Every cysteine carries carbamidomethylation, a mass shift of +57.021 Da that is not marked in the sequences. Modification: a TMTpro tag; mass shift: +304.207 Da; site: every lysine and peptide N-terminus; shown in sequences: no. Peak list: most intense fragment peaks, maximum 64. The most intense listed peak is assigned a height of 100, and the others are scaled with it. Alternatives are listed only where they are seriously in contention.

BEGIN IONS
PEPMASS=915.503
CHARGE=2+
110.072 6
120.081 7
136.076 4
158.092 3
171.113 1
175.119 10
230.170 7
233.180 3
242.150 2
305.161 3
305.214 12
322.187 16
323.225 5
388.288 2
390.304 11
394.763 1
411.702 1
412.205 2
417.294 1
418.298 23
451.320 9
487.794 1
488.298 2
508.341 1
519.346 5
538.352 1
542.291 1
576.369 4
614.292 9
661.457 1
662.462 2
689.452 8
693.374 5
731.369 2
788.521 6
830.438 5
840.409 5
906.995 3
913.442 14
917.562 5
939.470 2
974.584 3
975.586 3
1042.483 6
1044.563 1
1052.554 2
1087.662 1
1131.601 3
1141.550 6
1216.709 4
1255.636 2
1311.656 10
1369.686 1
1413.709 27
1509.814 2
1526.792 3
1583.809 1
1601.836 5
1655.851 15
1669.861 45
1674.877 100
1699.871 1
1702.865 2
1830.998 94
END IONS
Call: ITGLVEGLEYQ(deam)FR, secure
PTMs: deamidation on Q11
Formula: C78[13C]7H133N17[15N]2O25
Matched intensity: 31%
Bonds covered: 11 of 12
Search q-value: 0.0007
Species: Python bivittatus
Stretches of unproven order: Y10-Q11
Interpreted peaks:
120.081	Imm-F
136.076	Imm-Y
158.092	y1-17
175.119	y1
305.161	y2-17
305.214	whole tag
322.187	y2
390.304	a1
418.298	b1
519.346	b2
576.369	b3
614.292	y4
661.457	a4
689.452	b4
788.521	b5
906.995	precursor-17^2
913.442	y7
917.562	b6
974.584	b7
1042.483	y8
1087.662	b8
1141.550	y9
1216.709	b9
1311.656	y11

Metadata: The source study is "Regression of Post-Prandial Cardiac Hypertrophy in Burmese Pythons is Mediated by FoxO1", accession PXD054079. Sample source (organism): Python bivittatus. Proteolysis was carried out with trypsin. Spectra were acquired on Q Exactive HF-X. The peak lists were processed by MaxQuant, which moves fragments of known charge to their 1+ m/z.